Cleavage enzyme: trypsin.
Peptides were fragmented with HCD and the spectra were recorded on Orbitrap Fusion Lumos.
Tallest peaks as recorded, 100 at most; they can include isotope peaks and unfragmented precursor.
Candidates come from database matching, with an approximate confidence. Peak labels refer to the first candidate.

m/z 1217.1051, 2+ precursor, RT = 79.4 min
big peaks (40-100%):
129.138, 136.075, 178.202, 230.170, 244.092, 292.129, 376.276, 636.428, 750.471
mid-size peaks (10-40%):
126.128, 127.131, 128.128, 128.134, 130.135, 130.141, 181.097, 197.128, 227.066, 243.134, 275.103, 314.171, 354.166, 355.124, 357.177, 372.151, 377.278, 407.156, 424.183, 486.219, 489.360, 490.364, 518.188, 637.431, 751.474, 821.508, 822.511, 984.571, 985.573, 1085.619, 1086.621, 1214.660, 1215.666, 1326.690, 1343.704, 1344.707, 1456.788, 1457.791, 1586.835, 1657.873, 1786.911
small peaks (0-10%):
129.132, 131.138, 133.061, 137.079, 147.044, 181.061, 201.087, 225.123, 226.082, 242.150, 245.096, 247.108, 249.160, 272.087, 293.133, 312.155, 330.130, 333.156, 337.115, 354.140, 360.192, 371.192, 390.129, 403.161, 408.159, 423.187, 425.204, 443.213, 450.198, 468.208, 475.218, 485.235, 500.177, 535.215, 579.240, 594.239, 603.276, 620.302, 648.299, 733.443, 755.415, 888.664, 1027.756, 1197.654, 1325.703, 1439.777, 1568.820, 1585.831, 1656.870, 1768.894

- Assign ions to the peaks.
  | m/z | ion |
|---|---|
| 376.276 | y1+ +K(+229.16) |
| 489.360 | y2+ +I |
| 636.428 | y3+ +F |
| 750.471 | y4+ +N |
| 821.508 | y5+ +A |
| 984.571 | y6+ +Y |
| 1085.619 | y7+ +T |
| 1214.660 | y8+ +E |
| 1343.704 | y9+ +E |
| 1456.788 | y10+ +I |
| 1585.831 | y11+ +E |
| 1656.870 | y12+ +A |
| 292.129 | b2+ +YQ |
| 407.156 | b3+ +D |
| 535.215 | b4+ +Q |
| 648.299 | b5+ +L |
| 733.443 | y4-NH3+ |
| 1325.703 | y9-H2O+ |
| 1768.894 | y13-NH3+ |
| 275.103 | b2-NH3+ |
| 390.129 | b3-NH3+ |
| 518.188 | b4-NH3+ |
| 620.302 | a5+ |
| 201.087 | internal EA |
| 225.123 | internal LE-H2O |
| 242.150 | internal QL |
| 243.134 | internal LE |
| 244.092 | internal QD |
| 314.171 | internal LEA |
| 330.130 | internal EAE |
| 333.156 | internal ANF |
| 357.177 | internal DQL |
| 371.192 | internal QLE |
| 372.151 | internal QDQ |
| 443.213 | internal LEAE |
| 450.198 | internal TYAN |
| 485.235 | internal QDQL |
| 486.219 | internal DQLE |
| 136.075 | immonium Y |
| 230.170 | intact tag |
| 126.128 | tag reporter |
| 127.131 | tag reporter |
| 128.128 | tag reporter |
| 128.134 | tag reporter |
| 129.132 | tag reporter |
| 129.138 | tag reporter |
| 130.135 | tag reporter |
| 130.141 | tag reporter |
| 131.138 | tag reporter |
| 137.079 | immonium Y isotope |
| 245.096 | internal QD isotope |
| 293.133 | b2+ isotope |
| 377.278 | y1+ isotope |
| 408.159 | b3+ isotope |
| 490.364 | y2+ isotope |
| 637.431 | y3+ isotope |
| 751.474 | y4+ isotope |
| 822.511 | y5+ isotope |
| 985.573 | y6+ isotope |
| 1086.621 | y7+ isotope |
| 1215.666 | y8+ isotope |
| 1344.707 | y9+ isotope |

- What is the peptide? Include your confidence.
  {"YQDQLEAEIEETYANFIK(+229.16)": "firm"}